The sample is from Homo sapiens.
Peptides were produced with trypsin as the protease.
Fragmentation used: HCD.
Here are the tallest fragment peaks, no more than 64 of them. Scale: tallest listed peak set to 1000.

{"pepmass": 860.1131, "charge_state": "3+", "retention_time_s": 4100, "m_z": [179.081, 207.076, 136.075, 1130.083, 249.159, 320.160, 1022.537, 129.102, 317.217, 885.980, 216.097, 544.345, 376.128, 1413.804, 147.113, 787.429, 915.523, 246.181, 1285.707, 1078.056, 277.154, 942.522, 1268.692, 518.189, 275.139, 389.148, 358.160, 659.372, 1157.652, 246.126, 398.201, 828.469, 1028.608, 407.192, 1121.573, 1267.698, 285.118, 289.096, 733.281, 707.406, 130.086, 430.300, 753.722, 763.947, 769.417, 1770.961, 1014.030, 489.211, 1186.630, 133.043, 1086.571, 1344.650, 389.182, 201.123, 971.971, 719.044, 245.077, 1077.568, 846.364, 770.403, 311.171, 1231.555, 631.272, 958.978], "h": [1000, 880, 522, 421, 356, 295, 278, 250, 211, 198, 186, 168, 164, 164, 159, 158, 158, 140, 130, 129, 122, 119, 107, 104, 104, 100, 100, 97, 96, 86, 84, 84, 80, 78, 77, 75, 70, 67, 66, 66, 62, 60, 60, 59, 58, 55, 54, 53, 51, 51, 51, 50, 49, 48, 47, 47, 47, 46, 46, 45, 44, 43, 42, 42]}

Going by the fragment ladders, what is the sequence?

Taking the precursor at m/z 860.1131 with its charge of 3+, we get a neutral mass of 2577.317 Da.

The y ladder begins at 19.018 (water plus a proton) and is read from the C-terminus:
y1 147.113: +128.095 = K
y2 246.181: +99.068 = V
y3 317.217: +71.036 = A
y4 430.300: +113.083 = L/I
y5 544.345: +114.045 = N
y6 659.372: +115.027 = D
y7 787.429: +128.057 = Q
y8 915.523: +128.094 = K
y9 1028.608: +113.085 = L/I
y10 1157.652: +129.044 = E
y11 1285.707: +128.055 = Q
y12 1413.804: +128.097 = K
y ion 1770.961: +357.157 = an unresolved gap
From the last y ion to the whole peptide (MH+): 807.36 = an unresolved gap

b-ion ladder, read starting at the N-terminus, from a single proton (1.007):
b1 207.076: +206.069 = Y with the terminal +43.01
b2 320.160: +113.084 = L/I
b3 407.192: +87.032 = S

Joining the ladders at b 407.192 and y 1770.961: 401.18 = an unresolved gap

What the steps support is (carb)-YLS[401.18 Da][357.157 Da]KQELKQDNLAVK; they leave the rest open. I and L are not distinguished.

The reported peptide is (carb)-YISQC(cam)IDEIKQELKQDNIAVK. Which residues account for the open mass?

QC(cam)I weighs 401.173, for the gap of 401.18.
DEI weighs 357.154, for the gap of 357.157.
Calculated mass 2577.311 Da; observed 2577.317 Da.

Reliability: high
Labelled peaks: 129.10 = y1-H2O, 130.09 = y1-NH3, 133.04 = C(cam) immonium, 136.08 = Y immonium, 147.11 = y1, 179.08 = a1, 201.12 = internal IS, 207.08 = b1, 216.10 = internal SQ, 245.08 = internal DE, 246.18 = y2, 289.10 = internal QC(cam), 317.22 = y3, 320.16 = b2, 358.16 = internal IDE, 376.13 = internal SQC(cam), 389.15 = internal C(cam)ID, 389.18 = b3-H2O, 407.19 = b3, 430.30 = y4, 489.21 = internal ISQC(cam), 518.19 = internal C(cam)IDE, 544.35 = y5, 659.37 = y6, 707.41 = y12++, 753.72 = y19+++, 763.95 = y13++, 769.42 = y7-H2O, 770.40 = y7-NH3, 787.43 = y7, 828.47 = y14++, 885.98 = y15++, 915.52 = y8, 942.52 = y16++, 1014.03 = y17-NH3++, 1022.54 = y17++, 1028.61 = y9, 1077.57 = y18-H2O++, 1078.06 = y18-NH3++, 1086.57 = y18++, 1121.57 = y19-NH3++, 1130.08 = y19++, 1157.65 = y10, 1186.63 = y20++, 1267.70 = y11-H2O, 1268.69 = y11-NH3, 1285.71 = y11, 1413.80 = y12, 1770.96 = y15